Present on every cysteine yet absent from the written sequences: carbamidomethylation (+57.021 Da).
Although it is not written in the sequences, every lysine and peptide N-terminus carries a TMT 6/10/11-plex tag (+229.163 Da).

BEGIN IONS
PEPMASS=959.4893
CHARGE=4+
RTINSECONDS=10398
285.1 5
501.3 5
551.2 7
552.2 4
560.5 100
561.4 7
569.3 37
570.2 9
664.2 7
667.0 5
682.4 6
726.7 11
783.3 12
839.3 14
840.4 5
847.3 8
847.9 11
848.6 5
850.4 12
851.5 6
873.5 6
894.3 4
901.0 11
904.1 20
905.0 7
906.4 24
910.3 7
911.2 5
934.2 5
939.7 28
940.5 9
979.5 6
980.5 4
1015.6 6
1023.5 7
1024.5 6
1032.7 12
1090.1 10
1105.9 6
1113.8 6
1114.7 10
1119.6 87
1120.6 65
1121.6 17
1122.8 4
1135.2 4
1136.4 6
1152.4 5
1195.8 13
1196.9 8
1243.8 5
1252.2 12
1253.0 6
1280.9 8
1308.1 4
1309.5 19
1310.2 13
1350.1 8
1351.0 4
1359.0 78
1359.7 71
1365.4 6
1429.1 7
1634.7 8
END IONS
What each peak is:
  560.5 y10(2+)
  1119.6 y10
  1359.0 b23(2+)
  1120.6 y10 M+1
  569.3 y5
  939.7 b15(2+)
  904.1 b14(2+)
  1309.5 b22(2+)
  1195.8 b19(2+)
  1252.2 b20(2+)
  1032.7 b17(2+)
  850.4 b6
  570.2 y5 M+1
  1280.9 b21(2+)
  1350.1 b23-18(2+) or b23-17(2+)
  1023.5 b17-18(2+)
  851.5 b6 M+1
  682.4 y6
  1136.4 y21(2+)
  501.3 b3
  667.0 y13(2+)
  285.1 y5(2+)
Interpretation: ATVYSVEQDNDLELADAYYLGGVPPDQLPPSLR
Reliability: 0.90
Mods: only the fixed ones
Formula: C169[13C]4H265N40[15N]O57
Mass error: +2.0 ppm
Share of listed intensity explained: 58%
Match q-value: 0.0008
From protein: Laminin subunit alpha-5 (LAMA5, O15230)
Residues: 3046-3078
Taxon: Homo sapiens

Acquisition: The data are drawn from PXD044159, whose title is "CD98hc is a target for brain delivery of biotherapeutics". The sample originates from Homo sapiens. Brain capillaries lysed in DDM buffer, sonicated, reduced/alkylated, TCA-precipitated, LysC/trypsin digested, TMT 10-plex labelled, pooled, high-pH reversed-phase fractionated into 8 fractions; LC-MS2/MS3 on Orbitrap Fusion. The enzyme used for digestion was trypsin. These are CID spectra acquired on Orbitrap Fusion. Fragment tolerance: 0.5 m/z.